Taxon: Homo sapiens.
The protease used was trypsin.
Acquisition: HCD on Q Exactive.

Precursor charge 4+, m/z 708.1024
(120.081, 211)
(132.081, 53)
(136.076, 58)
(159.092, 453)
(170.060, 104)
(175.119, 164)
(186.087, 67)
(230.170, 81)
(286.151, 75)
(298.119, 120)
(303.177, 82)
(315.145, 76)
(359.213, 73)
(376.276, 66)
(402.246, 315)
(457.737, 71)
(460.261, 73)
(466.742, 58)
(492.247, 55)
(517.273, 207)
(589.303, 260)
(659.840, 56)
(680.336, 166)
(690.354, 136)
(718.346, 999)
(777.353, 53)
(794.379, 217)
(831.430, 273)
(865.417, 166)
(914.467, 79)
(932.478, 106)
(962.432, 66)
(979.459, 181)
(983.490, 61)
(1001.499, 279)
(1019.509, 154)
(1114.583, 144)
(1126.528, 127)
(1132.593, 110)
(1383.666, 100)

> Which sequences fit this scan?
(tmt)-ETEEITSLWQGSLFNANYDVQR
Estimated probability: 99%

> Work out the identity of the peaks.
120.08 = imm(F), 136.08 = imm(Y), 159.09 = imm(W), 175.12 = y1, 186.09 = internal QG, 230.17 = whole tag, 286.15 = y2-NH3, 303.18 = y2, 315.15 = internal WQ, 359.21 = b1, 402.25 = y3, 460.26 = b2, 517.27 = y4, 589.30 = b3, 680.34 = y5, 690.35 = a4, 718.35 = b4, 777.35 = y6-NH3, 794.38 = y6, 831.43 = b5, 865.42 = y7, 914.47 = b6-H2O, 932.48 = b6, 962.43 = y8-NH3, 979.46 = y8, 1001.50 = b7-H2O, 1019.51 = b7, 1114.58 = b8-H2O, 1126.53 = y9, 1132.59 = b8, 1383.67 = y12